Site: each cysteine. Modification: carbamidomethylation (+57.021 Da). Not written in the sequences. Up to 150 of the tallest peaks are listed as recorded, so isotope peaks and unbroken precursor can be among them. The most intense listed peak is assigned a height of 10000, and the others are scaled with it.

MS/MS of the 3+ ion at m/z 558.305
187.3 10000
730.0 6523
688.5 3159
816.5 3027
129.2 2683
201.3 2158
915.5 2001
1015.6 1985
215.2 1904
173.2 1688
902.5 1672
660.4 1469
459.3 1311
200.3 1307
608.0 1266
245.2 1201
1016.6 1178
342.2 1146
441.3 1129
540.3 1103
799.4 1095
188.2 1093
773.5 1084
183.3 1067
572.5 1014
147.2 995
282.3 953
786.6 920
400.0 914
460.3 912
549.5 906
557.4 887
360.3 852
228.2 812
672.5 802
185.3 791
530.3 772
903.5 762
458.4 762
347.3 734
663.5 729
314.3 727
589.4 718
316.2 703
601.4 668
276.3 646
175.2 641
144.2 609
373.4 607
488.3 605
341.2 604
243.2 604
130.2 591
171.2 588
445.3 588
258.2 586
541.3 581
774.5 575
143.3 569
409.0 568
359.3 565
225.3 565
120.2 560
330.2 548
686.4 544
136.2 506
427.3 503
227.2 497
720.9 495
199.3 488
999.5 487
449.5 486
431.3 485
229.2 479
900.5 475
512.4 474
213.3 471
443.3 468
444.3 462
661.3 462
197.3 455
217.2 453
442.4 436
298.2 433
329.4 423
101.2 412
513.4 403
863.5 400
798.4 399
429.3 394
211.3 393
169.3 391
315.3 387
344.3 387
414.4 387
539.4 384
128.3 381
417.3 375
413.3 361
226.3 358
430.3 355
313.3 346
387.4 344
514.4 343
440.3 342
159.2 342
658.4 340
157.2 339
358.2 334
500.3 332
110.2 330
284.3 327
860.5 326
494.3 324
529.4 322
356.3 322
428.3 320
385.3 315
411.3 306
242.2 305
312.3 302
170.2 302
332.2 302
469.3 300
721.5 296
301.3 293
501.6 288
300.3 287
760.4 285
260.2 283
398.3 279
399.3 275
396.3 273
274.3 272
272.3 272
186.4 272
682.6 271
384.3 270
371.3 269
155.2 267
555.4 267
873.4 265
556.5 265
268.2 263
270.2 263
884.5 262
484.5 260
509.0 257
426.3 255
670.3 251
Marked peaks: [(147.2, "y1 +K"), (276.3, "y2 +E"), (347.3, "y3 +A"), (460.3, "y4 +L"), (589.4, "y5 +E"), (660.4, "y6 +A"), (773.5, "y7 +I"), (902.5, "y8 +E"), (1015.6, "y9 +L"), (572.5, "y10²⁺ +K"), (608.0, "y11²⁺ +A"), (672.5, "y12²⁺ +E"), (730.0, "y13²⁺ +D"), (786.6, "y14²⁺ +L"), (215.2, "b2 +TL"), (459.3, "b4 +DE"), (530.3, "b5 +A"), (658.4, "b6 +K"), (900.5, "b8 +LE"), (129.2, "y1-H2O"), (441.3, "b4-H2O"), (187.3, "a2"), (442.4, "b4-H2O isotope"), (661.3, "y6 isotope"), (774.5, "y7 isotope"), (903.5, "y8 isotope"), (1016.6, "y9 isotope")]
Potential peptides:
1. TLDEAKLEIAELAEK (high, 99%)
Modifications: none; Formula: C73H125N17O27; Matched intensity: 38%; Bonds covered: 14 of 14; Observed mass: 1671.893 Da; Residues the ladder does not order: none

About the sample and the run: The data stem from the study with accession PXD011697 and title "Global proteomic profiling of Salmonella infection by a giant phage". The sample material stems from Salmonella phage SPN3US. Sample details: material: cells; medium: M9CA medium with glucose. The digesting enzyme was trypsin. Spectra from Orbitrap Fusion Lumos. The fragment scans are low resolution (about ±0.5 m/z).